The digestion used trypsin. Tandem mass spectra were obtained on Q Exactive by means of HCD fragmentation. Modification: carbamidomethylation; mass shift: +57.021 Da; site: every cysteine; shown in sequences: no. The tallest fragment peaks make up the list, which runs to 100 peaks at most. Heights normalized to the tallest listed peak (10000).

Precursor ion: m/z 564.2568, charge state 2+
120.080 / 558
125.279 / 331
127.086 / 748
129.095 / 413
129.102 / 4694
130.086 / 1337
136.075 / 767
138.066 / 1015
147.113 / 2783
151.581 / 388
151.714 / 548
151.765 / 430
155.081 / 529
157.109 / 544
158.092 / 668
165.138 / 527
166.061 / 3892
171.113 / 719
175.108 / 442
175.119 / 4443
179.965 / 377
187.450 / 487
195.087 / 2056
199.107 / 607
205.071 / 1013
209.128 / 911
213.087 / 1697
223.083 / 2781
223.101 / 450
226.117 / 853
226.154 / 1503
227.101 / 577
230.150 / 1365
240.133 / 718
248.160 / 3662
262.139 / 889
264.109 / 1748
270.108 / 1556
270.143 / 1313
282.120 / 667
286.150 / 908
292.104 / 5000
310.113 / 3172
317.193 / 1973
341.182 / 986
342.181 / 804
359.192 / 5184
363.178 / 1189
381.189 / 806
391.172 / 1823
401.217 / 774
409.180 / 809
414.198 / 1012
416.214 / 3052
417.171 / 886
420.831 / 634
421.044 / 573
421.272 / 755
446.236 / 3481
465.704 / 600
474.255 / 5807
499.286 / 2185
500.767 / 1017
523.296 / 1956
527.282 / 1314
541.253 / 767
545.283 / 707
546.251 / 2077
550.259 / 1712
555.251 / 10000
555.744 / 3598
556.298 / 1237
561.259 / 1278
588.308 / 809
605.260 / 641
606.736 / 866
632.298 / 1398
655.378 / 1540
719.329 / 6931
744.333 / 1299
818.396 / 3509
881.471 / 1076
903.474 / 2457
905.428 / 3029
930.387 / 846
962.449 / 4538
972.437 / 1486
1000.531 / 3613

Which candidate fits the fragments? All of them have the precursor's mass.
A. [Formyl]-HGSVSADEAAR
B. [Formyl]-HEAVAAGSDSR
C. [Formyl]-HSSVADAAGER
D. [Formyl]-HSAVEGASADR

A. b and y ions with a match: 13 for A, 3 for B, 3 for C and 3 for D.

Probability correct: 0.90
Explained peaks:
y1: 175.119
y3: 317.193
y4: 446.236
y5: 561.259
y6: 632.298
y7: 719.329
y8: 818.396
y9: 905.428
y10: 962.449
b1: 166.061
b2: 223.083
b3: 310.113
b4: 409.180
y1-H2O: 157.109
y1-NH3: 158.092
b2-H2O: 205.071
b3-H2O: 292.104
b4-H2O: 391.172
a1: 138.066
a2: 195.087
a3: 282.120
a4: 381.189
prec-H2O++: 555.251
prec-NH3++: 555.744